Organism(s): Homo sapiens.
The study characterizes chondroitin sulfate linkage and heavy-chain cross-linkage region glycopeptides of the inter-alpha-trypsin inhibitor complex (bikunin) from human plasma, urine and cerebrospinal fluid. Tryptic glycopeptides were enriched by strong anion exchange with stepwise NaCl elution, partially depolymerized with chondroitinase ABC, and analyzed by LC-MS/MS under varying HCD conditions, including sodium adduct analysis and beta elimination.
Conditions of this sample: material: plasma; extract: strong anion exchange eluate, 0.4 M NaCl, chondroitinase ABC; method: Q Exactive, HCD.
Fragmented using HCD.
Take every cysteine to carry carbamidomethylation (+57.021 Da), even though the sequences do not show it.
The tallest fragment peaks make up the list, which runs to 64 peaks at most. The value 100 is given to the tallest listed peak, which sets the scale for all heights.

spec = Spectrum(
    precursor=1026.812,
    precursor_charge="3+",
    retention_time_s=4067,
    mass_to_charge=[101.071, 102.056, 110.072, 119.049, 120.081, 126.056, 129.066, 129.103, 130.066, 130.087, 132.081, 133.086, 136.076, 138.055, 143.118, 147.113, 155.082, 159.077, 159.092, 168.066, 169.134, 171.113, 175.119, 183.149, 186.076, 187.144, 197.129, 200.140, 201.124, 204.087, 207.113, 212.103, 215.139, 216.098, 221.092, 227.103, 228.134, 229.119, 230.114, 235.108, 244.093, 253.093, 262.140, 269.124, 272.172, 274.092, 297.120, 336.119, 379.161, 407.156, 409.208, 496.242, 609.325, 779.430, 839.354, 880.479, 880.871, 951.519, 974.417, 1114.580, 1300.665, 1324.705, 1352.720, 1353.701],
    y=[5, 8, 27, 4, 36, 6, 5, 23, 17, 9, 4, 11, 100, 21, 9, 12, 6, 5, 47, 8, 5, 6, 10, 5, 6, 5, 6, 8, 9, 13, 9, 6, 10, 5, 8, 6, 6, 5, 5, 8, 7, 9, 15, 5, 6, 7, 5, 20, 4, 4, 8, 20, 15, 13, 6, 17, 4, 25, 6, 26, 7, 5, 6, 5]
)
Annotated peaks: {"147.113": "y1 +K", "262.140": "y2 +D", "409.208": "y3 +F", "496.242": "y4 +S", "609.325": "y5 +L", "779.430": "y7 +GI", "880.479": "y8 +T", "951.519": "y9 +A", "1114.580": "y10 +Y", "1300.665": "y11 +W", "221.092": "b2 +YG", "336.119": "b3 +D", "407.156": "b4 +A", "839.354": "b16 2+", "129.103": "y1-H2O", "130.087": "y1-NH3", "880.871": "b17-H2O 2+", "379.161": "a4", "101.071": "int. AG-CO", "129.066": "int. AG", "143.118": "int. AV-CO", "159.077": "int. SA", "171.113": "int. AV", "201.124": "int. LS", "207.113": "int. YA-CO", "212.103": "int. ATG-H2O", "216.098": "int. AGS", "229.119": "int. DL", "230.114": "int. ATG", "235.108": "int. YA", "244.093": "int. GDA", "253.093": "int. HD", "102.056": "immonium E", "110.072": "immonium H", "120.081": "immonium F", "136.076": "immonium Y", "159.092": "immonium W"}
Possible peptides:
1) YGDAGSAFAVHDLEEDTWYATGILSFDK - secure, 99%
Modified residues: none | Share of listed intensity explained: 73% | Cleavages seen: 14 of 27 | Organism: Homo sapiens | Observed mass: 3077.414 Da